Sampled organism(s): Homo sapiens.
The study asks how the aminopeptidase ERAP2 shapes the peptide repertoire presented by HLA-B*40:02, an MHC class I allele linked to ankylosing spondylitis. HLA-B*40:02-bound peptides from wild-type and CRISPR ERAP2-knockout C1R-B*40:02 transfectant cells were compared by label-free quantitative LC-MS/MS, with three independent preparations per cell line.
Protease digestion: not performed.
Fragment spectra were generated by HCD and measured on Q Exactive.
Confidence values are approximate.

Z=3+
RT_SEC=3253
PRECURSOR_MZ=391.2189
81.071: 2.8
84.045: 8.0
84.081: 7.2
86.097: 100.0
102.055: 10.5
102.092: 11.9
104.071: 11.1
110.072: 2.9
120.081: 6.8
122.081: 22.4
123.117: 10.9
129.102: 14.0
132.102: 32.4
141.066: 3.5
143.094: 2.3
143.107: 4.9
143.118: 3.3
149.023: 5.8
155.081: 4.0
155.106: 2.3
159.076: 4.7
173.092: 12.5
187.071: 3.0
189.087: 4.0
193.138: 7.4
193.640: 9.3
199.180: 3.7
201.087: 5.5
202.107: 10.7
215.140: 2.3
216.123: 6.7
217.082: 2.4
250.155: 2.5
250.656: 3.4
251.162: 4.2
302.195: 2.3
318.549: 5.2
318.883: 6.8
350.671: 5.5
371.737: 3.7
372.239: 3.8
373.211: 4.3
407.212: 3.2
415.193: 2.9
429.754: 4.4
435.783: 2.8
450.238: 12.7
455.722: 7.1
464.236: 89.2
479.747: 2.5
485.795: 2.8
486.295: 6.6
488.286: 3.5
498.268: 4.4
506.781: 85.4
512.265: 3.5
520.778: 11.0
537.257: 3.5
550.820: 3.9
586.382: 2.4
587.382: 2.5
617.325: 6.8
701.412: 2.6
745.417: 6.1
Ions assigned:
ion	m/z
y1 +L	132.102
b3 +REE	415.193
b5++ +ER	350.671
b6++ +L	407.212
b7++ +N	464.236
b8++ +I	520.778
b7-NH3++	455.722
b8-NH3++	512.265
immonium E-H2O	84.045
immonium L/I	86.097
immonium E	102.055
Peptide matches: {"REEERLNIL": 0.99}
Mods: none | Calculated monoisotopic mass: 1170.6357 Da | Precursor mass error: -0.7 ppm | Intensity explained: 42% | Bonds covered: 5 of 8 | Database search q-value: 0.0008 | Species: Homo sapiens | Observed mass: 1170.635 Da | Residues the ladder does not order: R1-E3, E4-R5